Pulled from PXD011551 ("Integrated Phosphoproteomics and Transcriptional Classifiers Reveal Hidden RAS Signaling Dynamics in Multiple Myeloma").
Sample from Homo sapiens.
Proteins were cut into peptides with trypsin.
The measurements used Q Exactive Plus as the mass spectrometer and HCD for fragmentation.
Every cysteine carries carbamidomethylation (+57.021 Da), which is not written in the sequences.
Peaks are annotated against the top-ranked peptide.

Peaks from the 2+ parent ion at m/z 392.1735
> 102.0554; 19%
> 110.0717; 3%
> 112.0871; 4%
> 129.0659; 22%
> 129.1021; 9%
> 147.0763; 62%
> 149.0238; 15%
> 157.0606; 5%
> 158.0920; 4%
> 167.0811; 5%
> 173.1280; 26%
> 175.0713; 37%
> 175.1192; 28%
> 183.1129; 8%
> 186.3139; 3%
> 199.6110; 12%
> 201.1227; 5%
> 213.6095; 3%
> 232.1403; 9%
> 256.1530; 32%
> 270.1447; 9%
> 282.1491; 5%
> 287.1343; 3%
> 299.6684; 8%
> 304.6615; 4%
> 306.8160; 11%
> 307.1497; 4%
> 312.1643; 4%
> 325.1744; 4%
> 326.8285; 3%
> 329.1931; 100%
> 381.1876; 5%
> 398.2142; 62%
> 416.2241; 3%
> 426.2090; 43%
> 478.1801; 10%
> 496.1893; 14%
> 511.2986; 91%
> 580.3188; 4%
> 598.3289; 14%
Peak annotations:
  329.1931 y3
  511.2986 y5-98
  147.0763 a2
  398.2142 y4-98
  175.0713 b2
  256.1530 y5-98(2+)
  175.1192 y1
  173.1280 int SL-28
  598.3289 y6-98
  496.1893 y4
  199.6110 y4-98(2+)
  478.1801 y4-18
  270.1447 b3-18
  232.1403 y2
  183.1129 int SL-18
  299.6684 y6-98(2+)
  201.1227 int SL
  157.0606 b2-18
  158.0920 y1-17
  112.0871 imm(R-17)
  312.1643 y3-17
Assignment: SSLS[Phospho]PGR
P(correct): 99%
Also possible: none
Modifications: phosphorylation on S4
Monoisotopic mass: 782.3324 Da
Precursor mass error: +0.1 ppm
Backbone bonds with an ion: 5 of 6
Measured neutral mass: 782.332 Da
Stretches of unproven order: none